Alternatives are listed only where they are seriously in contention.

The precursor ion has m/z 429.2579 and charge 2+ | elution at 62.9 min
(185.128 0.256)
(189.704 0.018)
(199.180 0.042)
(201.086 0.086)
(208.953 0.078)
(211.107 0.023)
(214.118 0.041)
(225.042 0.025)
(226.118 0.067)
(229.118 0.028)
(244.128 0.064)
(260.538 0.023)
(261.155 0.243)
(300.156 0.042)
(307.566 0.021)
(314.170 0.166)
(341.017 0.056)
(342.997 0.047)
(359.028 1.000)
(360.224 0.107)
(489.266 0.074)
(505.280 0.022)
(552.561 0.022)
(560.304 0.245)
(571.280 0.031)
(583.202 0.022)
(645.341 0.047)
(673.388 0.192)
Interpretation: AIIAEVNK
Estimated confidence: 0.99
Mods: none | Molecular formula: C38H68N10O12 | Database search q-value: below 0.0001 | Source protein: Light-independent protochlorophyllide reductase subunit B (bchB, Q9F715) | Position in protein: 248-255 | Neutral mass: 856.501 Da | Order not shown by the fragments: A1-I2, N7-K8
Peak assignments: b2 (185.128) | y2-NH3 (244.128) | y2 (261.155) | int(AEV) (300.156) | int(IAE) (314.170) | y3 (360.224) | y4 (489.266) | y5 (560.304) | y6 (673.388)

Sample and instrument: Material from Chlorobaculum tepidum TLS was analysed. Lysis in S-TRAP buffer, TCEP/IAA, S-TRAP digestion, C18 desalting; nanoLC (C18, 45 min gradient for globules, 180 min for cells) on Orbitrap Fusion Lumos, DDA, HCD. The sample: material: whole cell lysate; time: 20 hours post incubation. Digestion was done with trypsin. Spectra were acquired by HCD fragmentation.